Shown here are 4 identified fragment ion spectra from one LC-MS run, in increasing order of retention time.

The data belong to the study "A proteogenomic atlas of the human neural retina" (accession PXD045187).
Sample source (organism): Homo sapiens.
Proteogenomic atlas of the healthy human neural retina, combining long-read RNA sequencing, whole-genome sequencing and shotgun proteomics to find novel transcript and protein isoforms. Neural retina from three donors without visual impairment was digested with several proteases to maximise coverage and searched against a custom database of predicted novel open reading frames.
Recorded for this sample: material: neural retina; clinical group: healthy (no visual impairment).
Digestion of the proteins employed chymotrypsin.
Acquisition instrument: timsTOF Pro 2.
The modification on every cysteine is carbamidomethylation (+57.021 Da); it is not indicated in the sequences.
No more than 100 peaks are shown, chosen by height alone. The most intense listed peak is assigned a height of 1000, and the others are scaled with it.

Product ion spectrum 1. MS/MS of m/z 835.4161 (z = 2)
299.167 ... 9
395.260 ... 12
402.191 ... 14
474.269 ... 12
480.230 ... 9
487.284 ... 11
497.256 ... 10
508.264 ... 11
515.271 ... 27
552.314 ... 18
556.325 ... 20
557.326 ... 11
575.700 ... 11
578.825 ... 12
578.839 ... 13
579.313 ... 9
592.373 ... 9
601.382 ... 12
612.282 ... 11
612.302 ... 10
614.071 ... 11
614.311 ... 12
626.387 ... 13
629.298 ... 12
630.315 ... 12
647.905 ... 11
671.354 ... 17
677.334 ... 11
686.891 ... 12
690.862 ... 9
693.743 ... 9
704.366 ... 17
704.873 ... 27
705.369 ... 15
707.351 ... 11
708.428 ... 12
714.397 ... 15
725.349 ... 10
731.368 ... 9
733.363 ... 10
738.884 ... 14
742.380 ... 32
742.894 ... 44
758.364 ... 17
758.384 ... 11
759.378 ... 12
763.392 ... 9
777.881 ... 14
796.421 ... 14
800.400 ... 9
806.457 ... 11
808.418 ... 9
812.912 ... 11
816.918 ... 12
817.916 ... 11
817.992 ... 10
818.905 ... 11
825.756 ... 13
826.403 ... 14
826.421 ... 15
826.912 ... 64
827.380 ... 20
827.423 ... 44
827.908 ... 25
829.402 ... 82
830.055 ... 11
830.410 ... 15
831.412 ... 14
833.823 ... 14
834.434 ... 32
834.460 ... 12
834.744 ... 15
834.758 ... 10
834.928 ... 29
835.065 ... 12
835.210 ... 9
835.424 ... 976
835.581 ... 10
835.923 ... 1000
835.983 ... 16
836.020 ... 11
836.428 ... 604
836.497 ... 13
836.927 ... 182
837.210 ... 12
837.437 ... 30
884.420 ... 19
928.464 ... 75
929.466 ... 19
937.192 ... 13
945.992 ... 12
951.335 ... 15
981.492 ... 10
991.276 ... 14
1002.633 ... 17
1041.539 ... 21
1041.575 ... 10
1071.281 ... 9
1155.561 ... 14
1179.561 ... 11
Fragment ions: y4 = 556.325, y5 = 671.354, y6 = 758.364, y7 = 829.402, y8 = 928.464, y9 = 1041.539, y10 = 1155.561, y13++ = 742.894, b6 = 629.298, b7 = 742.380, b13++ = 704.366, b5-H2O = 497.256, b6-NH3 = 612.282, b7-NH3 = 725.349, b10-H2O = 981.492, prec-H2O++ = 826.421, prec-NH3++ = 826.912, prec++ = 835.424, y4 isotope = 557.326, b13++ isotope = 704.873, b13++ 2nd isotope = 705.369, y6 isotope = 759.378, prec-NH3++ isotope = 827.423, y7 isotope = 830.410, y7 2nd isotope = 831.412, prec++ isotope = 835.923, prec++ 2nd isotope = 836.428, prec++ 3rd isotope = 836.927, y8 isotope = 929.466
Top candidate: ANDTLNIVASDHRPF - confident
Mods: none
Cleavages seen: 9 of 14
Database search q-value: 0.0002
Protein: Dihydropyrimidinase-related protein 5 (DPYSL5, Q9BPU6)
Precursor neutral mass: 1668.818 Da
Residues the ladder does not order: A1-N2, D3-L5, H12-R13, P14-F15

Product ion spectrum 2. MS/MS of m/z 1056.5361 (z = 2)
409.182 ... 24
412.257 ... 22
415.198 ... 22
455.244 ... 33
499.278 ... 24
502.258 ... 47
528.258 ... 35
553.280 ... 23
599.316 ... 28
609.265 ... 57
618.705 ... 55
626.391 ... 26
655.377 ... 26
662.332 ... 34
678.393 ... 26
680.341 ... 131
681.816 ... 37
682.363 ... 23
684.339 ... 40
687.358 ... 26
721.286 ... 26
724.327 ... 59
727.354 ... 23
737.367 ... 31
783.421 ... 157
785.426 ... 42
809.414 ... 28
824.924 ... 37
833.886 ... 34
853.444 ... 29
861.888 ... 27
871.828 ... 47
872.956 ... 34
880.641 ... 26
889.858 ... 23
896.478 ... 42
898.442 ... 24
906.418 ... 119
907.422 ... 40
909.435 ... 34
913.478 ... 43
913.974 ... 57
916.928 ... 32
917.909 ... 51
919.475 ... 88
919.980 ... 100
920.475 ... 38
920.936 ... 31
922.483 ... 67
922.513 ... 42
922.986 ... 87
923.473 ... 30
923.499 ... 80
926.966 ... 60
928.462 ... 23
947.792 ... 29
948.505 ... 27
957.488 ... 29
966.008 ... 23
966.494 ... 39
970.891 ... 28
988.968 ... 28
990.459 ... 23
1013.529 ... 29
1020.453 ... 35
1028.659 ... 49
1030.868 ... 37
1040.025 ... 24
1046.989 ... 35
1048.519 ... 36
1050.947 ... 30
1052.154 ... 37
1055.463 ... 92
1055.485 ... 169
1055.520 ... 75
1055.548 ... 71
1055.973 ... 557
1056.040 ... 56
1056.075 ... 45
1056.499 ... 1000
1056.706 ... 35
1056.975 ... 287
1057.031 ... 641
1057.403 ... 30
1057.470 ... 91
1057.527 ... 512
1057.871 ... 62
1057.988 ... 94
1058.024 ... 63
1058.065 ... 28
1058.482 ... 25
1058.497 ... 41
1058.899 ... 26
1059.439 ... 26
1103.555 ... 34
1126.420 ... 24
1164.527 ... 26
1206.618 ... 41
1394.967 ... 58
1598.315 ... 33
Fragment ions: y6 = 680.341, y8 = 906.418, y9 = 1020.453, b6 = 655.377, b7 = 783.421, b11 = 1206.618, b16++ = 872.956, b17++ = 922.483, b18++ = 966.008, y6-H2O = 662.332, b17-H2O++ = 913.478, b17-NH3++ = 913.974, b18-NH3++ = 957.488, y8 isotope = 907.422, b17++ isotope = 922.986, b17++ 2nd isotope = 923.473, b17++ 2nd isotope = 923.499, b18++ isotope = 966.494
Top candidate: RNGDIVQPVLNPEPNTVSY - probable
Mods: none
Cleavages seen: 8 of 18
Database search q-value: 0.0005
Precursor neutral mass: 2111.058 Da
Residues the ladder does not order: R1-V6, P8-L10, P12-E13, P14-T16

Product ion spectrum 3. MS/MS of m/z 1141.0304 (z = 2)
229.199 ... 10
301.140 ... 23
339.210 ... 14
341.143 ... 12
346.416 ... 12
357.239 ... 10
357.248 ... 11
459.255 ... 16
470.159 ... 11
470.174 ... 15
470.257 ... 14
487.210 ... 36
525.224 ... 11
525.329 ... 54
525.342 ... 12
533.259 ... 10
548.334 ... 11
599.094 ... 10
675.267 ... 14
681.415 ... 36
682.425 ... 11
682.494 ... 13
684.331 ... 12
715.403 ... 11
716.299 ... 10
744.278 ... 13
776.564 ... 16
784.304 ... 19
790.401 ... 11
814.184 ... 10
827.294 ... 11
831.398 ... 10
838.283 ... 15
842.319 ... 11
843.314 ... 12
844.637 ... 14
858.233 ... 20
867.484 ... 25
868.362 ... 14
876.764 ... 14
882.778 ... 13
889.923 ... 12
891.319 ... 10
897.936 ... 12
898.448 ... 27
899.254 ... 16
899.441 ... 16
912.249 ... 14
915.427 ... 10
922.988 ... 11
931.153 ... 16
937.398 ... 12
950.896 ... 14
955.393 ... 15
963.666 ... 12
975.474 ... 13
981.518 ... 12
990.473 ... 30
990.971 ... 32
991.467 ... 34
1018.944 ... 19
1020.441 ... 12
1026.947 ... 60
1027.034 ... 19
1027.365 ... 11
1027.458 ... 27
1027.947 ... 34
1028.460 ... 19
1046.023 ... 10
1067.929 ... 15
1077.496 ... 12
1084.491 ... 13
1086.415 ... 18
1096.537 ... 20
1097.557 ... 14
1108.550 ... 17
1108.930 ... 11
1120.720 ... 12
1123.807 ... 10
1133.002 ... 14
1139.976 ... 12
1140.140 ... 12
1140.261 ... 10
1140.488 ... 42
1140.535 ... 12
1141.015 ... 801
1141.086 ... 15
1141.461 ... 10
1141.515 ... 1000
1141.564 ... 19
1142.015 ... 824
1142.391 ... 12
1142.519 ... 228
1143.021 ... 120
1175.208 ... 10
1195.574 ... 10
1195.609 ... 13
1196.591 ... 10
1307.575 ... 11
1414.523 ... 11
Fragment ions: y6 = 681.415, y7 = 867.484, y8 = 981.518, y9 = 1096.537, y10 = 1195.609, y15++ = 897.936, b8 = 842.319, b9 = 955.393, b10 = 1086.415, b13 = 1414.523, b18++ = 1026.947, b5-NH3 = 470.159, b9-H2O = 937.398, prec++ = 1141.015, y6 isotope = 682.425, b8 isotope = 843.314, b18++ isotope = 1027.458, b18++ 2nd isotope = 1027.947, b18++ 3rd isotope = 1028.460, y9 isotope = 1097.557, prec++ isotope = 1141.515, prec++ 2nd isotope = 1142.015, prec++ 3rd isotope = 1142.519
Top candidate: NGEGEPEELMVDNWRPAQPL - probable
Mods: none
Cleavages seen: 9 of 19
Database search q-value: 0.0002
Protein: Carbonic anhydrase 2 (CA2, P00918)
Precursor neutral mass: 2280.046 Da
Residues the ladder does not order: N1-E5, P6-E8, R15-Q18, P19-L20

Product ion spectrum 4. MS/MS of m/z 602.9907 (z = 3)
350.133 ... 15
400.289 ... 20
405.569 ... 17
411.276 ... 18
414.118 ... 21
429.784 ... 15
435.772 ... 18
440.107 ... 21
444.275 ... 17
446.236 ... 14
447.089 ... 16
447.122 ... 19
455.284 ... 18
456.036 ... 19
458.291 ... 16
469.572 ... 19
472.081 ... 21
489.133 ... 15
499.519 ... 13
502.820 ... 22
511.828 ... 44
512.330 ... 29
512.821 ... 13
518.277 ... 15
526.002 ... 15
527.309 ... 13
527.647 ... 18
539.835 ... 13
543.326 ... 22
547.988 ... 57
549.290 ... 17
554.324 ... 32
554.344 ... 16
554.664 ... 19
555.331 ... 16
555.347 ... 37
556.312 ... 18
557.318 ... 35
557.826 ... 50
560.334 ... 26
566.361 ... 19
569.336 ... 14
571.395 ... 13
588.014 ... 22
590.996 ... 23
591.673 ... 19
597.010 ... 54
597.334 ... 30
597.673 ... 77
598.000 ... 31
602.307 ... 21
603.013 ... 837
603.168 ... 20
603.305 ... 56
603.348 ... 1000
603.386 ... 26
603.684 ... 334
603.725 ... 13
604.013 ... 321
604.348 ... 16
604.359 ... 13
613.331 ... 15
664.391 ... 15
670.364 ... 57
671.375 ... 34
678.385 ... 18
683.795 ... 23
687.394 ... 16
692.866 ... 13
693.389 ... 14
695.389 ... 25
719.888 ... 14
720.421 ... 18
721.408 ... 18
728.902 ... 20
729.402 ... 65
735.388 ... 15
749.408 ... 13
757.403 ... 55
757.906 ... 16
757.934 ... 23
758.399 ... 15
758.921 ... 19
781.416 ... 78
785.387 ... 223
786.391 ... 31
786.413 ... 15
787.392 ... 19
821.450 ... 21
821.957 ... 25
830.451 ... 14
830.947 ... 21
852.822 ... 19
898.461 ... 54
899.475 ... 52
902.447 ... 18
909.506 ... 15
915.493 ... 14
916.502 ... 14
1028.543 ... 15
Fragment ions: y7 = 781.416, y8 = 909.506, y10++ = 569.336, b5 = 555.347, b6 = 670.364, b7 = 785.387, b8 = 898.461, b10++ = 557.318, b12++ = 678.385, b13++ = 728.902, b14++ = 757.403, b15++ = 821.450, y8-H2O++ = 446.236, b11-NH3++ = 613.331, b13-H2O++ = 719.888, prec-H2O+++ = 597.010, prec-NH3+++ = 597.334, b6 isotope = 671.375, b14++ isotope = 757.906, b14++ 2nd isotope = 758.399, b7 isotope = 786.391, b7 2nd isotope = 787.392, b15++ isotope = 821.957, b8 isotope = 899.475
Top candidate: GRDLLDDLKSELTGKF - confident
Mods: none
Cleavages seen: 10 of 15
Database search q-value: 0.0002
Protein: Annexin A5 (ANXA5, P08758)
Precursor neutral mass: 1805.950 Da
Residues the ladder does not order: G1-L5, E11-L12